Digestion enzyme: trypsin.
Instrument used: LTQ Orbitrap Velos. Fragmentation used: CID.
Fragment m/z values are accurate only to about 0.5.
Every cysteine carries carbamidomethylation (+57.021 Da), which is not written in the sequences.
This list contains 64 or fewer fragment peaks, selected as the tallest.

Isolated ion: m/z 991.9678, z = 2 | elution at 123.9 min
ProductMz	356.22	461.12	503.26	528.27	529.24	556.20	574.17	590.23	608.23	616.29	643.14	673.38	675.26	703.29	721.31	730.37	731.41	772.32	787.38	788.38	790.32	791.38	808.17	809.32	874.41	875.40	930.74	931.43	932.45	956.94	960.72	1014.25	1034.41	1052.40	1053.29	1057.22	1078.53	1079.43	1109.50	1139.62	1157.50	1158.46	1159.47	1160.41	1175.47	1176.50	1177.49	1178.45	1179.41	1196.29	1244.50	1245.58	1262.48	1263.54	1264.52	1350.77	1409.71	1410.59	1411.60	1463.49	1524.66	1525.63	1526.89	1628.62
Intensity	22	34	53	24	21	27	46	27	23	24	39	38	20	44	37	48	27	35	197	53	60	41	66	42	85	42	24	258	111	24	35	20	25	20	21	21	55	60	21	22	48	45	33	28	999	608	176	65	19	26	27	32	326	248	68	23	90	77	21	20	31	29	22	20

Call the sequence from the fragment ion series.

Precursor m/z = 991.9678, charge = 2+, neutral mass = 1981.921 Da.

y ladder, starting at 19.018 for water plus a proton, read from the C-terminus:
y 356.22: +337.20 = a gap that this step does not resolve
y 503.26: +147.04 = F
y 616.29: +113.03 = L/I
y 673.38: +57.09 = G
y 730.37: +56.99 = G
y 787.38: +57.01 = G
y 874.41: +87.03 = S
y 931.43: +57.02 = G
y 1078.53: +147.10 = F
y 1175.47: +96.94 = P
y 1262.48: +87.01 = S
y 1409.71: +147.23 = F
y 1524.66: +114.95 = D
What is left from the last y ion to MH+: 458.27 = a gap that this step does not resolve

Stepping through the b ions from the N-terminus, beginning from a proton (1.007):
b 574.17: +573.16 = a gap that this step does not resolve
b 721.31: +147.14 = F
b 808.17: +86.86 = S
b 1052.40: +244.23 = perhaps D + E, or F + P, or L/I + M, or M(+15.99) + P (order unknown)
b 1109.50: +57.10 = G

What the steps support is [458.27 Da]DFSPFGSGGGLF[337.20 Da]; they leave the rest open. Leu and Ile weigh the same, so both are written L.

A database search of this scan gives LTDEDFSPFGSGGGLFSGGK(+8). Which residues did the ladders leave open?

458.27: LTDE, 458.201 by calculation
337.20: SGGK(+8), 337.184 by calculation
Total: 1981.915 Da calculated, 1981.921 Da from the precursor.

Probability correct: 99%
Peak labels: 356.22 y4, 503.26 y5, 556.20 b5-H2O, 574.17 b5, 616.29 y6, 673.38 y7, 703.29 b6-H2O, 721.31 b6, 730.37 y8, 731.41 y8 isotope, 787.38 y9, 788.38 y9 isotope, 790.32 b7-H2O, 808.17 b7, 809.32 b7 isotope, 874.41 y10, 875.40 y10 isotope, 931.43 y11, 932.45 y11 isotope, 1034.41 b9-H2O, 1052.40 b9, 1078.53 y12, 1109.50 b10, 1157.50 y13-H2O, 1175.47 y13, 1176.50 y13 isotope, 1244.50 y14-H2O, 1245.58 y14-NH3, 1262.48 y14, 1263.54 y14 isotope, 1409.71 y15, 1410.59 y15 isotope, 1524.66 y16, 1525.63 y16 isotope